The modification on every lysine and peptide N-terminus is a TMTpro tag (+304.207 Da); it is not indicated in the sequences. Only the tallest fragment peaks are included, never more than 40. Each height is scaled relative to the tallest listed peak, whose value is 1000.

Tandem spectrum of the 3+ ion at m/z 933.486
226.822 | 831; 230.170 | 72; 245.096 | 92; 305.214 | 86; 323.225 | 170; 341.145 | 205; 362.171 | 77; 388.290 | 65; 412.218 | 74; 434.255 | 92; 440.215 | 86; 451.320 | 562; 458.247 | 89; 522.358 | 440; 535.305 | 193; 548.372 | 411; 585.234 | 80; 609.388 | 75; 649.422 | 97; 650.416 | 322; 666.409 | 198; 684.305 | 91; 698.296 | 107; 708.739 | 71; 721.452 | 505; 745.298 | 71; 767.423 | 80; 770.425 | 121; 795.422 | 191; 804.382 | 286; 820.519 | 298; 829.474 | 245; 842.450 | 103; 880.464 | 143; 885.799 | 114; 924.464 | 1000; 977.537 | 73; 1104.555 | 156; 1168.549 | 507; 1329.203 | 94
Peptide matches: {"ETPYEPM(+15.99)PENVEEIVAQAK": "99%"}
Monoisotopic mass: 2797.4341 Da
Explained intensity: 62%
Measured neutral mass: 2797.436 Da
Peak annotations: int PM(+15.99) 245.096 | cleaved tag 305.214 | int PEN 341.145 | int TPY 362.171 | b1 434.255 | int PENV 440.215 | y1 451.320 | y2 522.358 | b2 535.305 | int PM(+15.99)PEN 585.234 | y3 650.416 | int PM(+15.99)PENV 684.305 | int PENVEE 698.296 | y4 721.452 | y11++ 767.423 | b4 795.422 | y5 820.519 | y13-H2O++ 880.464 | b5 924.464 | b7-CH4SO 1104.555 | b7 1168.549

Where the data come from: The peptides result from digestion with trypsin. Mass spectrometer used: Orbitrap Fusion Lumos.